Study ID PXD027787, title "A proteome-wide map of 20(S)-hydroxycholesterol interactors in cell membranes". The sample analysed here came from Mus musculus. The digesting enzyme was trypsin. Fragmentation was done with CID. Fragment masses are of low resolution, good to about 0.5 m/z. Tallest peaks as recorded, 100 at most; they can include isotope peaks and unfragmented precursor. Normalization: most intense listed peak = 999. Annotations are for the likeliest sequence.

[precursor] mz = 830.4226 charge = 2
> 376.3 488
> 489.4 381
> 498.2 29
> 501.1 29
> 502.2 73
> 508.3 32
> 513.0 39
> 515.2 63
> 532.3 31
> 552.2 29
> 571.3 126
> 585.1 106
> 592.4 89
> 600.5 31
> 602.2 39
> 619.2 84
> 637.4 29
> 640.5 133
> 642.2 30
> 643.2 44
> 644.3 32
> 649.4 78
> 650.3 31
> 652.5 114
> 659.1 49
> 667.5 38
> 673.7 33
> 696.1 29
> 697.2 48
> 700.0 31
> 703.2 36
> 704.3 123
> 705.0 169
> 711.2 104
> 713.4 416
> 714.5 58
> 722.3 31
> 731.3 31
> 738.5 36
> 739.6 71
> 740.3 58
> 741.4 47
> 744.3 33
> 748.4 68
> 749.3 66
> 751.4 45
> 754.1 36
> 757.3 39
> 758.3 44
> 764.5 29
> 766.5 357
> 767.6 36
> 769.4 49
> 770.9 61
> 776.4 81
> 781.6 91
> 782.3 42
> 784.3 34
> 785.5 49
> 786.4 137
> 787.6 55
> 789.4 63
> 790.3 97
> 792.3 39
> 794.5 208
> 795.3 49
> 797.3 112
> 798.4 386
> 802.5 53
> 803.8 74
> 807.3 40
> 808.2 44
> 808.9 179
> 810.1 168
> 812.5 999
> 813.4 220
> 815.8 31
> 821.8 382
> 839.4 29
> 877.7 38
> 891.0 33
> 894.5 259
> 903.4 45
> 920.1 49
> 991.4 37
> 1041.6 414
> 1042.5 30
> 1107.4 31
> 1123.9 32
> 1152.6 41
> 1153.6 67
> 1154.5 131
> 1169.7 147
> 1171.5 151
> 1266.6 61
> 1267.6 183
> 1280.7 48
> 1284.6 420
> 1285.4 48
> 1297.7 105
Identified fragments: 376.3: y1, 489.4: y2, 619.2: b5, 652.5: y3, 713.4: y9 2+, 766.5: y4, 767.6: y4 M+1, 821.8: prec-H2O 2+, 894.5: y5, 991.4: b8-NH3, 1041.6: y6, 1042.5: y6 M+1, 1152.6: y7-NH3, 1153.6: b9-H2O, 1154.5: b9-NH3, 1169.7: y7, 1171.5: b9, 1266.6: b10-H2O, 1267.6: b10-NH3, 1280.7: y8-NH3, 1284.6: b10, 1285.4: b10 M+1, 1297.7: y8
First choice: SFQQQM[Oxidation]QNYLK[TMT6plex]
Confidence: 99%
Other contenders: n/a
Modified residues: oxidation on M6 and a TMT 6/10/11-plex tag on K11 | Molecular formula: C70[13C]4H115N18[15N]O22S | Precursor error: +1.0 ppm | Explained intensity: 42% | Backbone bonds with an ion: 9 of 10 | From protein: CD63 antigen (Cd63, P41731) | Order taken from the database: S1-F2